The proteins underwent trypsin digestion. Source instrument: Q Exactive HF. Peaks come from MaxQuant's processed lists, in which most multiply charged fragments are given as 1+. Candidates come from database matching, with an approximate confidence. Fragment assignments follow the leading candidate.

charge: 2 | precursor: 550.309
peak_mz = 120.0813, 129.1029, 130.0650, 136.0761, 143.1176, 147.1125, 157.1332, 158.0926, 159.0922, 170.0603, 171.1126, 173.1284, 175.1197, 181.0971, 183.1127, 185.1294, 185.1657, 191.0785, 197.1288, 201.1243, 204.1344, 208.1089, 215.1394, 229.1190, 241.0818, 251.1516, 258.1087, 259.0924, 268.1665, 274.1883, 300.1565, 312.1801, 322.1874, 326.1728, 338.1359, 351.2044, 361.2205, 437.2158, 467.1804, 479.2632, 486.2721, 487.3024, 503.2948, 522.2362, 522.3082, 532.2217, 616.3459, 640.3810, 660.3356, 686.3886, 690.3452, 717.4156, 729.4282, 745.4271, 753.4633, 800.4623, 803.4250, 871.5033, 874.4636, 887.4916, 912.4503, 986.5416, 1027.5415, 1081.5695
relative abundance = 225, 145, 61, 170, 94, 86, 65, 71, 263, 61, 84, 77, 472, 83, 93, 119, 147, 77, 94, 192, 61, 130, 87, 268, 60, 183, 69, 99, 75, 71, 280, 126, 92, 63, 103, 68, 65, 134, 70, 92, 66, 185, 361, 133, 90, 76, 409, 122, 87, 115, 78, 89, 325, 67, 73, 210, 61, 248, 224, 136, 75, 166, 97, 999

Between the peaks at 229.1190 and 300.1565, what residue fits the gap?
Spacing 71.0375 -> alanine (A), residue mass 71.0371.

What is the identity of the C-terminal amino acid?
That is arginine (R).

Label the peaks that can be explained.
y1 at 175.1197, y5 at 616.3459, y6 at 729.4282, b3 at 300.1565, b2 at 229.1190, y8 at 871.5033, y7 at 800.4623, a2 at 201.1243, y4 at 487.3024, y1-NH3 at 158.0926, internal DAA at 258.1087

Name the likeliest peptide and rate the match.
{"LDAALEAQIR": "99%"}

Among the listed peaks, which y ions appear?
y1, y4, y5, y6, y7 and y8.

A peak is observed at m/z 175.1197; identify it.
The ion y1 gives the peak at m/z 175.1197; it corresponds to the last residue (R), charge 1+.

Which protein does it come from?
S1 motif domain-containing protein (SRIMR7_05930, A0ABY3YZI4), residues 94 to 103.